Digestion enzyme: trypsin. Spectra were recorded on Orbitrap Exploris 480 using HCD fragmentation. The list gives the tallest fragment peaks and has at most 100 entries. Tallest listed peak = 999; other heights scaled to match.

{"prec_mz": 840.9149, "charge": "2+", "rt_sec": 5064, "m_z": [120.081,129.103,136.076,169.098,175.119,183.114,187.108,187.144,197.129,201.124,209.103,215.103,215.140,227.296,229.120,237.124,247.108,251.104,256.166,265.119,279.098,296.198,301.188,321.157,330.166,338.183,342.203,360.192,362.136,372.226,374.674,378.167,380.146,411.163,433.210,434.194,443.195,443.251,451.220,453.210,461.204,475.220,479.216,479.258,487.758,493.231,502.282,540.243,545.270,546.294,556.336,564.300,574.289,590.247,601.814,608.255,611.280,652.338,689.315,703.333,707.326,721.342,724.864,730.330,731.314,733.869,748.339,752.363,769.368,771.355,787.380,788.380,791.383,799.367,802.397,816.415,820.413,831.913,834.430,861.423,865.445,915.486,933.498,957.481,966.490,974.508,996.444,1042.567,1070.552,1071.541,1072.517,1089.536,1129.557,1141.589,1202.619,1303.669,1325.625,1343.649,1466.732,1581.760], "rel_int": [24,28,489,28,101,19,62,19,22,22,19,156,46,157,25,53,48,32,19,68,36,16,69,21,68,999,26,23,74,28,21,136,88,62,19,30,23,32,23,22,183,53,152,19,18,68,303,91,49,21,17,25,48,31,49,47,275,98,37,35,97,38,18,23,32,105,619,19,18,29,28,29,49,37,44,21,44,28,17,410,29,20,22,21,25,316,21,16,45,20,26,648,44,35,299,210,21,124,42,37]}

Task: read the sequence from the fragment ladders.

Converting the precursor at m/z 840.9149 (2+) to neutral mass gives 1679.815 Da.

Starting from water plus a proton (19.018), the y series reads from the C-terminus:
y1 175.119: +156.101 = R
y2 338.183: +163.064 = Y
y3 453.210: +115.027 = D
y4 540.243: +87.033 = S
y5 611.280: +71.037 = A
y6 748.339: +137.059 = H
y7 861.423: +113.084 = L/I
y8 974.508: +113.085 = L/I
y9 1089.536: +115.028 = D
y10 1202.619: +113.083 = L/I
y11 1303.669: +101.050 = T
y12 1466.732: +163.063 = Y
y13 1581.760: +115.028 = D
Interval from the last y ion to the full peptide (MH+): 99.06 = V

From the N-terminus, the b series, with one proton (1.007) as its origin:
b2 215.103: +214.096 = a gap that may be D + V (this step gives no order)
b3 378.167: +163.064 = Y
b4 479.216: +101.049 = T
b6 707.326: +228.110 = a gap that may be D + L/I, or E + V, or M + P (this step gives no order)
b7 820.413: +113.087 = L/I
b8 933.498: +113.085 = L/I
b9 1070.552: +137.054 = H
b10 1141.589: +71.037 = A
b12 1343.649: +202.060 = a gap that may be A + M, or D + S (this step gives no order)
Subtracting water and the last b ion from MH+: 319.16 = a gap that may be R + Y (this step gives no order)

Match: VDYTIDLLHASDYR, calculated mass 1679.816 Da. Caveat: nothing in these steps tells L from I.

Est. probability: 99%
Ion assignments: 136.076 Imm-Y | 175.119 y1 | 187.108 a2 | 187.144 TI-CO internal | 197.129 TI-H2O internal | 201.124 ID-CO internal | 209.103 HA internal | 215.103 b2 | 215.140 TI internal | 229.120 ID internal | 237.124 YT-CO internal | 247.108 YT-H2O internal | 251.104 DY-CO internal | 265.119 YT internal | 279.098 DY internal | 321.157 y2-NH3 | 330.166 TID internal | 338.183 y2 | 342.203 IDL internal | 362.136 DYT-H2O internal | 378.167 b3 | 380.146 DYT internal | 411.163 HASD internal | 443.251 TIDL internal | 451.220 a4 | 453.210 y3 | 461.204 b4-H2O | 479.216 b4 | 487.758 y8^2 | 493.231 DYTI internal | 540.243 y4 | 545.270 y9^2 | 574.289 b5-H2O | 601.814 y10^2 | 611.280 y5 | 652.338 y11^2 | 689.315 b6-H2O | 707.326 b6 | 724.864 y12-H2O^2 | 730.330 y6-H2O | 731.314 y6-NH3 | 733.869 y12^2 | 748.339 y6 | 791.383 y13^2 | 802.397 b7-H2O | 820.413 b7 | 831.913 p-H2O^2 | 861.423 y7 | 915.486 b8-H2O | 933.498 b8 | 957.481 y8-NH3 | 974.508 y8 | 1042.567 a9 | 1070.552 b9 | 1072.517 y9-NH3 | 1089.536 y9 | 1141.589 b10 | 1202.619 y10 | 1303.669 y11 | 1343.649 b12 | 1466.732 y12 | 1581.760 y13